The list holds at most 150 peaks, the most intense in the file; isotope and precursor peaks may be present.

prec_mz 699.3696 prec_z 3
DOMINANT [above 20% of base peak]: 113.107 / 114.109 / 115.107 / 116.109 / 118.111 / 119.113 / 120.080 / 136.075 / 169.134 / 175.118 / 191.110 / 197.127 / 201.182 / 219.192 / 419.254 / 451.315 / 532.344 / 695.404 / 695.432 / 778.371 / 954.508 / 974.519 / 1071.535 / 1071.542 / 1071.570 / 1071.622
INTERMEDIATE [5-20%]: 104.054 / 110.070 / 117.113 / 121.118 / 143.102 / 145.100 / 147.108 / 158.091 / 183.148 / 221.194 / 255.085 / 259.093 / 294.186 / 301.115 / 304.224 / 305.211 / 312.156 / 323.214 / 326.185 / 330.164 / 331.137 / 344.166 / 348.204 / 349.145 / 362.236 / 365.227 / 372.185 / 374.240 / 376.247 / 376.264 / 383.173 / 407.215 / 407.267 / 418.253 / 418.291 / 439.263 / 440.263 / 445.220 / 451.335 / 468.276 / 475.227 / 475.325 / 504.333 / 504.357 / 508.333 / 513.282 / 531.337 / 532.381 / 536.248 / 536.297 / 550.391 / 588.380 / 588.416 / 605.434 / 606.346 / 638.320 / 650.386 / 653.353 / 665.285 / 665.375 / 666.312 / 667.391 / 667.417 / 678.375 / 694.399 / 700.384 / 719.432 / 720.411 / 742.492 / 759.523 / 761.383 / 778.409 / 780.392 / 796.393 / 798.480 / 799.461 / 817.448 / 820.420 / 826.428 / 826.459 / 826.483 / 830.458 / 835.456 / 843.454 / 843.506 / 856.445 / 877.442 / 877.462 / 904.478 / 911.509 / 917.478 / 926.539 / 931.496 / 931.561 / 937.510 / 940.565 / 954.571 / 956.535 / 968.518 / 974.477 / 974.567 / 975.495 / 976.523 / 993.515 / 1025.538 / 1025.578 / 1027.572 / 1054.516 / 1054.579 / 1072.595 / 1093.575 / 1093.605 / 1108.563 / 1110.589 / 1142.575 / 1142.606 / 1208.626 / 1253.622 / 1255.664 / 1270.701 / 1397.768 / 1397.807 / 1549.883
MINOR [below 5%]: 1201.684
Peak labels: 175.118 y1 +R, 407.215 y3 +MT, 536.248 y4 +E, 665.285 y5 +E, 778.371 y6 +L, 877.442 y7 +V, 974.477 y8 +P, 1071.542 y9 +P, 1142.575 y10 +A, 419.254 b1 +(+304.21)-N, 532.344 b2 +L, 695.404 b3 +Y, 826.459 b4 +M, 954.508 b5 +Q, 1025.538 b6 +A, 158.091 y1-NH3, 1054.516 y9-NH3, 1253.622 y11-NH3, 678.375 b3-NH3, 667.417 a3, 407.267 int. PPVL, 104.054 immonium M, 136.075 immonium Y, 305.211 cleaved tag, 113.107 reporter ion, 114.109 reporter ion, 115.107 reporter ion, 116.109 reporter ion, 117.113 reporter ion, 118.111 reporter ion, 119.113 reporter ion, 121.118 reporter ion
Best hit: (+304.21)-NLYMQAPPVLEEMTR
Estimated confidence: 0.99
Runners-up: none found
Modifications: an iTRAQ 8-plex tag on the N-terminus
Formula: C85[13C]7H150N23[15N]O27S2
Monoisotopic mass: 2095.0749 Da
Matched intensity: 39%
Bonds covered: 13 of 14
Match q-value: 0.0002
Precursor neutral mass: 2095.087 Da
Stretches of unproven order: M13-T14

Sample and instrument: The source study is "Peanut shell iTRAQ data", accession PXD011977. The sample material stems from Arachis hypogaea. The sample: run type: fraction series; material: shell; extract: high-pH reversed-phase peptide fraction; itraq channels: mixed treatment conditions. Digestion enzyme: trypsin. Acquired on TripleTOF 5600.